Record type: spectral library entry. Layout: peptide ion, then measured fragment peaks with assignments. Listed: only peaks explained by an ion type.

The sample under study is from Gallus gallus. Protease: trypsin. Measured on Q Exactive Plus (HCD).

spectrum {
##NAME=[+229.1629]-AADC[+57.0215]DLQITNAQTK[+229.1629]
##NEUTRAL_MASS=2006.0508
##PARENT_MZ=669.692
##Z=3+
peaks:
- [101.071 12.2] <Imm-Q>
- [158.092 2.5] <NA-28 internal>
- [186.086 2.8] <NA internal>
- [197.128 4.0] <IT-18 internal>
- [215.139 3.6] <IT internal>
- [216.097 8.5] <TN internal>
- [230.170 31.3] <intact tag>
- [242.149 5.5] <LQ internal>
- [273.212 4.6] <a1>
- [287.135 6.0] <TNA internal>
- [294.188 3.4] <y3-18^2>
- [301.207 11.2] <b1>
- [372.242 6.1] <b2>
- [376.275 30.9] <y1>
- [400.217 2.2] <ITNA internal>
- [459.311 2.9] <y2-18>
- [477.323 38.3] <y2>
- [487.269 18.1] <b3>
- [587.370 3.8] <y3-18>
- [588.356 7.9] <y3-17>
- [605.382 25.2] <y3>
- [647.299 7.0] <b4>
- [659.392 2.1] <y4-17>
- [676.417 18.3] <y4>
- [762.327 100.0] <b5>
- [773.433 3.9] <y5-17>
- [790.461 16.6] <y5>
- [847.411 3.0] <a6>
- [874.490 7.6] <y6-17>
- [875.408 27.8] <b6>
- [891.509 18.8] <y6>
- [975.472 7.2] <a7>
- [987.564 3.9] <y7-17>
- [1003.469 38.5] <b7>
- [1116.563 3.8] <b8>
}
P(correct): 0.99

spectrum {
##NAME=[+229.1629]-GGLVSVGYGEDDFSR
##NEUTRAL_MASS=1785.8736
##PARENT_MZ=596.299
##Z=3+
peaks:
- [102.055 7.2] <Imm-E>
- [120.081 24.4] <Imm-F>
- [136.075 100.0] <Imm-Y>
- [158.092 4.9] <y1-17>
- [159.077 4.9] <GE-28 internal>
- [159.112 10.0] <VS-28 internal>
- [175.119 16.9] <y1>
- [187.071 8.1] <GE internal>
- [187.108 5.5] <VS internal>
- [193.097 22.7] <GY-28 internal>
- [221.092 6.8] <GY internal>
- [230.170 43.3] <intact tag>
- [245.125 6.7] <y2-17>
- [262.150 6.5] <y2>
- [344.214 12.1] <b2>
- [409.218 30.2] <y3>
- [429.301 14.6] <a3>
- [457.296 63.2] <b3>
- [524.245 20.7] <y4>
- [528.372 7.9] <a4>
- [556.365 50.6] <b4>
- [625.385 49.5] <b5-18>
- [639.272 17.1] <y5>
- [643.396 54.2] <b5>
- [714.470 4.3] <a6>
- [724.457 4.3] <b6-18>
- [742.463 11.0] <b6>
- [768.311 8.2] <y6>
- [799.486 31.9] <b7>
- [825.335 51.9] <y7>
- [988.396 12.8] <y8>
- [1045.420 29.7] <y9>
}
P(correct): 0.99

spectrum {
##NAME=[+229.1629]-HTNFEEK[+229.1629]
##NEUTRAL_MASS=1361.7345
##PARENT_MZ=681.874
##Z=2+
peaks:
- [110.072 6.0] <Imm-H>
- [230.170 100.0] <intact tag>
- [339.233 13.9] <a1>
- [367.228 32.7] <b1>
- [376.275 22.2] <y1>
- [468.277 8.0] <b2>
- [505.317 13.5] <y2>
- [582.315 6.9] <b3>
- [634.359 9.2] <y3>
- [672.868 25.8] <precursor-18^2>
- [701.387 3.9] <a4>
- [729.383 6.4] <b4>
- [781.428 15.7] <y4>
- [858.426 11.7] <b5>
- [895.465 20.2] <y5>
- [987.466 9.4] <b6>
- [996.516 42.4] <y6>
}
P(correct): 0.99

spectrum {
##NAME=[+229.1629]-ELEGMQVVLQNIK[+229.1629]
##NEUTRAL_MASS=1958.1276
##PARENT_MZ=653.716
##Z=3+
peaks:
- [101.071 26.0] <Imm-Q>
- [104.053 41.1] <Imm-M>
- [189.069 9.4] <GM internal>
- [230.170 34.2] <intact tag>
- [242.149 6.2] <LQ internal>
- [359.211 6.2] <b1>
- [376.275 85.3] <y1>
- [489.359 42.9] <y2>
- [601.339 16.2] <b3>
- [603.402 43.3] <y3>
- [658.359 67.5] <b4>
- [714.431 22.7] <y4-17>
- [731.462 26.5] <y4>
- [761.400 7.6] <a5>
- [789.395 39.0] <b5>
- [844.542 25.0] <y5>
- [889.460 9.8] <a6>
- [917.457 100.0] <b6>
- [943.614 10.4] <y6>
- [988.528 7.7] <a7>
- [1016.526 43.5] <b7>
- [1115.595 12.7] <b8>
}
P(correct): 0.99